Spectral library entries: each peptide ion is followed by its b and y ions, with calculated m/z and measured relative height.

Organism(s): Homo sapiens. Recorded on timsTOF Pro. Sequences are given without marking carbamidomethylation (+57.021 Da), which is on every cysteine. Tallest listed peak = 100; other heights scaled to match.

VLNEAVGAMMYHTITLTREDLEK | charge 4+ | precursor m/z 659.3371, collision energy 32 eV
327.20	100	b(3)
389.24	45	y(3)
456.25	83	b(4)
504.27	60	y(4)
527.28	41	b(5)
609.34	38	y(10)++
633.31	53	y(5)
659.86	55	y(11)++
728.39	22	y(12)++
754.41	70	b(8)
809.93	98	y(13)++
875.45	39	y(14)++
885.45	23	b(9)
890.46	49	y(7)
940.97	87	y(15)++
976.48	49	y(16)++
1001.52	8	b(18)++
1003.54	24	y(8)
1005.00	64	y(17)++
1054.53	69	y(18)++
1104.59	73	y(9)
1154.57	48	y(20)++

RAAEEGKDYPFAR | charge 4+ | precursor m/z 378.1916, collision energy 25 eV
246.16	38	y(2)
299.18	99	b(3)
384.69	14	y(6)++
393.22	89	y(3)
428.23	46	b(4)
429.21	100	b(8)++
490.28	55	y(4)
510.74	99	b(9)++
557.27	97	b(5)
614.29	66	b(6)
653.34	93	y(5)
742.38	76	b(7)
857.41	78	b(8)

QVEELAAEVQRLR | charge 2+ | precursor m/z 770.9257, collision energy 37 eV
228.13	72	b(2)
288.20	49	y(2)
357.18	77	b(3)
486.22	59	b(4)
599.30	100	b(5)
670.34	39	b(6)
741.38	69	b(7)
942.55	61	y(8)
1253.65	65	b(11)
1366.73	23	b(12)

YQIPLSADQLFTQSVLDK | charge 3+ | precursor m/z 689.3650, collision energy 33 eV
375.22	23	y(3)
469.25	70	y(8)++
474.29	42	y(4)
561.32	100	y(5)
615.35	27	b(5)
689.38	62	y(6)
773.42	34	b(7)
790.43	38	y(7)
887.98	40	y(16)++
888.45	51	b(8)
937.50	7	y(8)
1016.50	52	b(9)

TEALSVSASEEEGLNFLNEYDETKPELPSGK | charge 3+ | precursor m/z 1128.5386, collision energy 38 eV
231.10	100	b(2)
302.13	79	b(3)
364.20	76	y(7)++
388.22	89	y(4)
502.25	35	b(5)
601.32	74	b(6)
688.35	60	b(7)
727.40	54	y(7)
746.86	100	y(13)++
759.39	26	b(8)
803.88	55	y(14)++
846.42	97	b(9)
975.46	36	b(10)
1047.52	79	y(18)++
1205.08	84	y(21)++
1233.55	10	b(12)
1313.11	60	y(23)++
1348.63	78	y(24)++

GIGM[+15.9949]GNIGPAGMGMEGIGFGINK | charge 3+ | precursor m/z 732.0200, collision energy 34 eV
228.13	45	b(3)
261.16	28	y(2)
318.18	47	y(6)++
375.17	38	b(4)
431.26	38	y(4)
533.27	57	y(10)++
546.23	19	b(6)
578.33	60	y(5)
635.35	72	y(6)
659.32	61	b(7)
716.34	100	b(8)
748.44	32	y(7)
768.37	34	y(16)++
805.46	73	y(8)
884.43	39	b(10)
934.50	28	y(9)
941.45	41	b(11)
1065.54	16	y(10)
1072.49	25	b(12)
1122.56	26	y(11)
1129.51	13	b(13)
1260.55	21	b(14)
1310.62	24	y(13)
1446.62	20	b(16)

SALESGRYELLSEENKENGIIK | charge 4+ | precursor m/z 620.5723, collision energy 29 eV
272.16	42	b(3)
401.25	77	y(7)++
430.30	33	y(4)
458.27	19	y(8)++
488.24	70	b(5)
522.79	13	y(9)++
544.35	31	y(5)
587.31	56	y(10)++
610.32	35	b(11)++
630.83	73	y(11)++
673.39	55	y(6)
687.37	43	y(12)++
801.48	32	y(7)
808.43	66	y(14)++
889.96	100	y(15)++
915.53	33	y(8)
993.46	8	b(9)
1044.57	58	y(9)
1054.00	62	b(19)++